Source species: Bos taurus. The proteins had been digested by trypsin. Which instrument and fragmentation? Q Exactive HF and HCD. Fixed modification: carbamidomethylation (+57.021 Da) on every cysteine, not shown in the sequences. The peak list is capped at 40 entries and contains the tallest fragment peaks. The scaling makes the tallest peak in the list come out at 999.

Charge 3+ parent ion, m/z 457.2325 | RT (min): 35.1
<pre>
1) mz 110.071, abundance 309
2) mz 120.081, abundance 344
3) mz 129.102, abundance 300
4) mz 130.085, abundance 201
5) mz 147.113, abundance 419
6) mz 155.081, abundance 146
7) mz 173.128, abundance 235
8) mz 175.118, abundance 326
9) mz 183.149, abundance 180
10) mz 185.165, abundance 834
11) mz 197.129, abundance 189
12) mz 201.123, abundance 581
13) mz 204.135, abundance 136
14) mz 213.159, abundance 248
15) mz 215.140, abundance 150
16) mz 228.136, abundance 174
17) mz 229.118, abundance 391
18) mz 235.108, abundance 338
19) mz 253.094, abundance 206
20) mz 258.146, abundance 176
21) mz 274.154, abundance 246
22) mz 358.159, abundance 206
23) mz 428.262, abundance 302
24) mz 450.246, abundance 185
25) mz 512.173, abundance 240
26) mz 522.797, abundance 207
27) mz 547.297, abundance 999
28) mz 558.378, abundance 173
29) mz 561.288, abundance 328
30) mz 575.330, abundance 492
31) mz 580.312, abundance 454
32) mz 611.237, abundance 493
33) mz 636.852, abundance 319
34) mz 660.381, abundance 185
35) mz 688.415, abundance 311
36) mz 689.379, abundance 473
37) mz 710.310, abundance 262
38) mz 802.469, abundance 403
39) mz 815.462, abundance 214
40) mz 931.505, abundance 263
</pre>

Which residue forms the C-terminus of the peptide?
R, arginine.

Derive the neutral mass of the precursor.
1368.676 Da, obtained as 3 × (m/z − 1.00728).

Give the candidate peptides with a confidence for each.
- DHSGDVVLPFQR [99%]

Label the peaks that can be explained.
{"y1": 175.118, "y3": 450.246, "y4": 547.297, "y4 2+": 274.154, "y5": 660.381, "b2": 253.094, "b5": 512.173, "b6": 611.237, "b7": 710.310, "immonium H": 110.071, "immonium F": 120.081}
Looks chimeric with: VLDLELKGDIEK (3+), giving y1 147.113, b2 213.159, y5 561.288, y6 689.379, y7 802.469, y8 931.505